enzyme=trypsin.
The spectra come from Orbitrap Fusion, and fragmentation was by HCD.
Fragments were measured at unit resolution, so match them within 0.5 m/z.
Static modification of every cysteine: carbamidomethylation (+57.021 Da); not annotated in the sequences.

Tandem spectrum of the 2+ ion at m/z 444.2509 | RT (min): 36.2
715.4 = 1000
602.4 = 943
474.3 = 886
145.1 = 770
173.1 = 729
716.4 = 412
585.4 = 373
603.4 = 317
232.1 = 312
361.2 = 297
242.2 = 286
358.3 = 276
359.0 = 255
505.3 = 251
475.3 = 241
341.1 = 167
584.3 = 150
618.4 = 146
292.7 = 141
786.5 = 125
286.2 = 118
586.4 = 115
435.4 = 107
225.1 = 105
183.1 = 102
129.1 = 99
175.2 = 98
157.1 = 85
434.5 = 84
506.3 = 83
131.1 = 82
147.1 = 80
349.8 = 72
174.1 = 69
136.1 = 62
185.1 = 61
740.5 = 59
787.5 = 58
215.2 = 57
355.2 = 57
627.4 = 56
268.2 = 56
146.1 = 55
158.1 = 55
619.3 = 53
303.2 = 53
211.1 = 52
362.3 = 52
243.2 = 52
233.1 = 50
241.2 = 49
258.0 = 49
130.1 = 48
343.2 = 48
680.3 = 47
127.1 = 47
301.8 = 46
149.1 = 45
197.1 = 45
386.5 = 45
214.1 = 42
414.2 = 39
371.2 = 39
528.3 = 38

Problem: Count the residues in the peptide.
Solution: Peptide length = 8 residues.

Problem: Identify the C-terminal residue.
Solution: Arginine, i.e. R.

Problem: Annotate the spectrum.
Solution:
* 175.2 = y1+
* 474.3 = y4+
* 602.4 = y5+
* 301.8 = y5++
* 715.4 = y6+
* 358.3 = y6++
* 786.5 = y7+
* 173.1 = b2+
* 286.2 = b3+
* 414.2 = b4+
* 584.3 = b6+
* 157.1 = y1-H2O+
* 585.4 = y5-NH3+
* 268.2 = b3-H2O+
* 145.1 = a2+
* 435.4 = parent-H2O++
* 475.3 = y4+ M+1
* 586.4 = y5-NH3+ M+1
* 603.4 = y5+ M+1
* 716.4 = y6+ M+1
* 787.5 = y7+ M+1

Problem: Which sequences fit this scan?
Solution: TALQGIER
Certainty: very likely
Close rivals: TALALGADR [long shot]

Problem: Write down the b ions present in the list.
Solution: b2, b3, b4 and b6.

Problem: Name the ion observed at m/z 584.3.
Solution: The peak at m/z 584.3 is b6+: the first 6 residues (TALQGI), charge 1+.